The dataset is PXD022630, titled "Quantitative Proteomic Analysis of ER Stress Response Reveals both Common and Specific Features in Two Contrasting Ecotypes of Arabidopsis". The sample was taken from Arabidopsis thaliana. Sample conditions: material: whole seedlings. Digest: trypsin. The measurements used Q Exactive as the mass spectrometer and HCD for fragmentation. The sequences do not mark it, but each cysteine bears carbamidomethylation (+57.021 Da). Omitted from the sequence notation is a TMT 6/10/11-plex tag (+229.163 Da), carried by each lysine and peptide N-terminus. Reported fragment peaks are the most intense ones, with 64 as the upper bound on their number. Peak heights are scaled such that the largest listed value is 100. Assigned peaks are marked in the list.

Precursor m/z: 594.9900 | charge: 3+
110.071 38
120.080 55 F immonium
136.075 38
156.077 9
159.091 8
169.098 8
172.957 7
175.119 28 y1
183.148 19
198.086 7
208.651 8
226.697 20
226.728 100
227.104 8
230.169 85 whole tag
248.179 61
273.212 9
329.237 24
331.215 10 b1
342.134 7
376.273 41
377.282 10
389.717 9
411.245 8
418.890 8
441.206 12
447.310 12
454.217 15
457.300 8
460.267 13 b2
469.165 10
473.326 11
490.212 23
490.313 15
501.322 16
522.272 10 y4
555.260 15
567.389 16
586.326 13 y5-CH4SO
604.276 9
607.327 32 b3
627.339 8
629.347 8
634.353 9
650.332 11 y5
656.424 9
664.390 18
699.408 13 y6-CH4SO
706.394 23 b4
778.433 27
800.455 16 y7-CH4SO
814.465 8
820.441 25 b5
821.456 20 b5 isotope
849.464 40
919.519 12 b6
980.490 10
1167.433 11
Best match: TEFVNVTIQSLM[Oxidation]R
Chance of being right: 99%
Modifications: oxidation on M12; Molecular formula: C75[13C]4H132N19[15N]O24S; Calculated monoisotopic mass: 1781.9549 Da; Bond coverage: 9 of 12; Neutral mass: 1781.948 Da